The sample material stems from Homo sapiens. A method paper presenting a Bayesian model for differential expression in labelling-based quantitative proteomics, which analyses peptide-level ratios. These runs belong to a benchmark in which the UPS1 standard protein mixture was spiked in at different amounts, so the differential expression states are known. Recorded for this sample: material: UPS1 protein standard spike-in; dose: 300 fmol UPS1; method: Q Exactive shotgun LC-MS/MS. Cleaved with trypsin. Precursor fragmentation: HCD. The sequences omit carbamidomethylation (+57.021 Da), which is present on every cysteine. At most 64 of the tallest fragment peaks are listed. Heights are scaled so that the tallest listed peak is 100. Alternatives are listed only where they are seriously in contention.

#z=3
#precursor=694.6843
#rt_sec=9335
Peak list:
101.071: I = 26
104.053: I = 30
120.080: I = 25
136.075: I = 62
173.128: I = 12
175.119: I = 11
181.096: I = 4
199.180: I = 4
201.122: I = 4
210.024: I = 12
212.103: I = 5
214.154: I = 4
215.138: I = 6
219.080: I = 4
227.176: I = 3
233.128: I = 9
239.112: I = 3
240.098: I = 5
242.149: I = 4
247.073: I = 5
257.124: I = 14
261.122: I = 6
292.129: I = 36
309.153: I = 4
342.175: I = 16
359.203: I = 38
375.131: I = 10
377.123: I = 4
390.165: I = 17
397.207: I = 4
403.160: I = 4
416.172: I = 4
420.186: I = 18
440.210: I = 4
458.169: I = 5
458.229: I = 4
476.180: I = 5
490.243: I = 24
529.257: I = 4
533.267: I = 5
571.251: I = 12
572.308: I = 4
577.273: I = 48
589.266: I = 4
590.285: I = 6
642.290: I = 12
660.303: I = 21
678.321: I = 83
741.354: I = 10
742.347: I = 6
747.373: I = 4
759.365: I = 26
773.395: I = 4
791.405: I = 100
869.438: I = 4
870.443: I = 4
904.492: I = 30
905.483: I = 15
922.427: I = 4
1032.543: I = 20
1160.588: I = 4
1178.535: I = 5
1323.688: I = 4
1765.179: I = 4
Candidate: MDQTLAVYQQILTSMPSR, probability 0.99
PTMs: none
Formula: C89H148N24O29S2
Monoisotopic mass: 2081.0285 Da
Error: +1.2 ppm
Bond coverage: 15 of 17
Protein match: Leptin (LEP, P41159)
Position in protein: 75-92
Order not fixed by the main ion series: M1-D2, P16-S17
Peak labels: Imm-Q 101.071, Imm-M 104.053, Imm-Y 136.075, y1 175.119, int. IL-CO 199.180, int. QI-CO 214.154, int. TL 215.138, a2 219.080, int. IL 227.176, int. QI 242.149, b2 247.073, int. QQ 257.124, int. YQ 292.129, y3-NH3 342.175, y3 359.203, b3 375.131, int. YQQ 420.186, b4-H2O 458.169, b4 476.180, y4 490.243, int. YQQI 533.267, b5-H2O 571.251, y5 577.273, b5 589.266, b6-H2O 642.290, b6 660.303, y6 678.321, b7-H2O 741.354, b7-NH3 742.347, b7 759.365, y7-H2O 773.395, y7 791.405, y8 904.492, b8 922.427, y9 1032.543, y10 1160.588, b10 1178.535, y11 1323.688